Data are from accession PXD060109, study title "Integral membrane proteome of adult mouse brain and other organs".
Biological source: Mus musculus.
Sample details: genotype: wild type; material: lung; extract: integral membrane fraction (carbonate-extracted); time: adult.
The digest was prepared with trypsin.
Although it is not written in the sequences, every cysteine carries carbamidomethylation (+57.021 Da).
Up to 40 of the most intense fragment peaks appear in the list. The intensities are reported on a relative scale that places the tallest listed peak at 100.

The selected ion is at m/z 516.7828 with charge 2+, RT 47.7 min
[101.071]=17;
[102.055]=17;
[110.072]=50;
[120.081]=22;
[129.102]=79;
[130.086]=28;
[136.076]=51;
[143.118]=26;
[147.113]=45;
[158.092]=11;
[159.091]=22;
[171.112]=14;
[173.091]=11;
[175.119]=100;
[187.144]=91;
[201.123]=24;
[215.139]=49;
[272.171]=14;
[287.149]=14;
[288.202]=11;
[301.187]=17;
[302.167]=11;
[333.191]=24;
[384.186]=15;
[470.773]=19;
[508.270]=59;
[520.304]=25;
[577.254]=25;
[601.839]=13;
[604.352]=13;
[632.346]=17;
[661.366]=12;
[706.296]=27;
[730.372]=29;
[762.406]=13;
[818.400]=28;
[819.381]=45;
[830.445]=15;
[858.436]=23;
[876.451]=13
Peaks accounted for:
mz,ion
102.055,Imm-E
120.081,Imm-F
158.092,y1-NH3+
175.119,y1+
384.186,y3-NH3+
508.270,p-NH3++
604.352,a5+
632.346,b5+
661.366,y5+
762.406,y6+
830.445,a7+
858.436,b7+
876.451,y7+
Peptide: RNTFIPER
Confidence in the match: very high, 99%
PTMs: none; Calculated mass: 1031.5512 Da; Matched intensity: 29%; Cleavages seen: 5 of 7; Neutral mass: 1031.551 Da; Order not shown by the fragments: F4-I5, P6-E7